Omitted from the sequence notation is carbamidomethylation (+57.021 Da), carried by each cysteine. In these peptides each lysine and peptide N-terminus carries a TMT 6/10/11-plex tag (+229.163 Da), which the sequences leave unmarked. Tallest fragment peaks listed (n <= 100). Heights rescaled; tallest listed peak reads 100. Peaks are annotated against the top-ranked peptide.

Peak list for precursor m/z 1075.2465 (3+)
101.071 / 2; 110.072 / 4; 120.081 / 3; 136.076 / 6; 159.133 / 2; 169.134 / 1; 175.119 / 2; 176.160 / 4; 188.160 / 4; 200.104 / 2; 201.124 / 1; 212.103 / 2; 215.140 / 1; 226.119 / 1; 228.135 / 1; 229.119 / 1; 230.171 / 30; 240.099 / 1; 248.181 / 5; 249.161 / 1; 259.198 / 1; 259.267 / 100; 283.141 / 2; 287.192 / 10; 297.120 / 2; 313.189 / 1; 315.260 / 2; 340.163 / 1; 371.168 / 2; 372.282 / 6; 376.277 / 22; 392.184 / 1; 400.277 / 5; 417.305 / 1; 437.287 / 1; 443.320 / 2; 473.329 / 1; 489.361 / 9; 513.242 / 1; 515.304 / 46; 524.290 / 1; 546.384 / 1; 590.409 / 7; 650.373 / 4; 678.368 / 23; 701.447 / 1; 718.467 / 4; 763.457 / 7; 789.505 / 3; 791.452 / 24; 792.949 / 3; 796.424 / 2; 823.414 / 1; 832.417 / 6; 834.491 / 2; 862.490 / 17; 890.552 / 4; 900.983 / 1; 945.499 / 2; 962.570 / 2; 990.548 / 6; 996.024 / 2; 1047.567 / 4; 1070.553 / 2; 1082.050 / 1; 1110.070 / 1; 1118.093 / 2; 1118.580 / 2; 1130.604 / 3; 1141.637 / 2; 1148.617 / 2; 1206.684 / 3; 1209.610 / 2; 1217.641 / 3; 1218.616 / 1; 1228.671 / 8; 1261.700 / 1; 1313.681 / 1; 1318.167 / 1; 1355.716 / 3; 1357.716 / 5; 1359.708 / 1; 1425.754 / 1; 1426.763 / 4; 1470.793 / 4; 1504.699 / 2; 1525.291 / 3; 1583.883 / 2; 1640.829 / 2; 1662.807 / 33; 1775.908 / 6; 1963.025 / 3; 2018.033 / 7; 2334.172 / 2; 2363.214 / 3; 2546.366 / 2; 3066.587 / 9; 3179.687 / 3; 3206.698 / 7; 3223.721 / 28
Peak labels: 376.277: y1 +K | 489.361: y2 +I | 590.409: y3 +T | 718.467: y4 +Q | 789.505: y5 +A | 890.552: y6 +T | 1206.684: y10 | 1357.716: y11 +E[+21.9819] | 1470.793: y12 +I | 1583.883: y13 +I | 1963.025: y16 +YTD | 2546.366: y22 | 287.192: b1 +G | 400.277: b2 +I | 515.304: b3 +D | 678.368: b4 +Y | 791.452: b5 +L | 862.490: b6 +A | 990.548: b7 +Q | 1047.567: b8 +G | 1148.617: b9 +T | 1261.700: b10 +L | 1640.829: b13 +YTD | 2018.033: b16 +IIE[+21.9819] | 2334.172: b20 | 701.447: y4-NH3 | 1130.604: b9-H2O | 259.198: a1 | 372.282: a2 | 650.373: a4 | 763.457: a5 | 834.491: a6 | 3223.721: parent | 200.104: int. AQ | 201.124: int. ID-CO | 215.140: int. TL | 229.119: int. ID | 313.189: int. LAQ | 392.184: int. IDY | 101.071: imm Q | 136.076: imm Y | 230.171: intact tag
Sequences that fit:
1. GIDYLAQGTLYTDIIESGTATAQTIK plus a sodium ion in place of a proton (+21.982 Da), site not determined (confidence 0.90)

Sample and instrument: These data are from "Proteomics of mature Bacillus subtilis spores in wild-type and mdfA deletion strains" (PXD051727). Species sampled: Bacillus subtilis PY79. Sample details: strain: PY79; material: mature spores; extract: high pH reversed-phase peptide fraction; fraction: 5. The protease used was trypsin. Measurements were performed with Orbitrap Fusion as the instrument.